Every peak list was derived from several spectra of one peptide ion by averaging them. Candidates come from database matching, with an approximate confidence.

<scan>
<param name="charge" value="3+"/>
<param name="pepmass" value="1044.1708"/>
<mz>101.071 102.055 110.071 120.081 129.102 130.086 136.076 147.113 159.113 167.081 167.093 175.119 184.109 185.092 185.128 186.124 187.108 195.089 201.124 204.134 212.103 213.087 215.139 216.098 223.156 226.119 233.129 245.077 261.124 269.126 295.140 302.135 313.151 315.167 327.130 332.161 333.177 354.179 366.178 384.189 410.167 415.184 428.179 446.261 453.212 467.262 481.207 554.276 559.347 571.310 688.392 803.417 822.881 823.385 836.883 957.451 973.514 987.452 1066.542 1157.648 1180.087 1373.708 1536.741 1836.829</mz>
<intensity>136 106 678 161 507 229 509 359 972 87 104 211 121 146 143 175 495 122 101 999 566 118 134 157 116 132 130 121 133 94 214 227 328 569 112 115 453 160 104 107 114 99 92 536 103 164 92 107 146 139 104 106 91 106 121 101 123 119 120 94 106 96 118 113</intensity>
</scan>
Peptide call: SVDPNTASPYASYLQYGHIAGIDEILEGK and a sodium ion in place of a proton (+21.982 Da), position not fixed by the fragments [90%]
Source protein: Periplasmic oligopeptide-binding protein OppA (oppA, P23843); Location: 126-154; Taxon: Escherichia coli
Peak identities: 101.07 [immonium Q], 102.06 [immonium E], 110.07 [immonium H], 129.10 [y1-H2O], 130.09 [y1-NH3], 136.08 [immonium Y], 147.11 [y1], 159.11 [a2], 167.08 [internal SP-H2O], 167.09 [y3^2+], 184.11 [internal PN-CO], 185.09 [internal SP], 185.13 [internal IA], 186.12 [y2-H2O], 187.11 [b2], 195.09 [internal GH], 204.13 [y2], 212.10 [internal PN], 216.10 [internal NT], 233.13 [internal PY-CO], 245.08 [internal DE], 261.12 [internal PY], 295.14 [internal PNT-H2O], 313.15 [internal PNT], 315.17 [y3-H2O], 332.16 [internal PYA], 333.18 [y3], 384.19 [internal PNTA], 415.18 [internal GIDE], 446.26 [y4], 559.35 [y5], 688.39 [y6], 803.42 [y7], 973.51 [y9], 987.45 [b18^2+], 1157.65 [y11], 1836.83 [b17]

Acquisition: Species of origin: Escherichia coli. The technique used to fragment the peptides was HCD.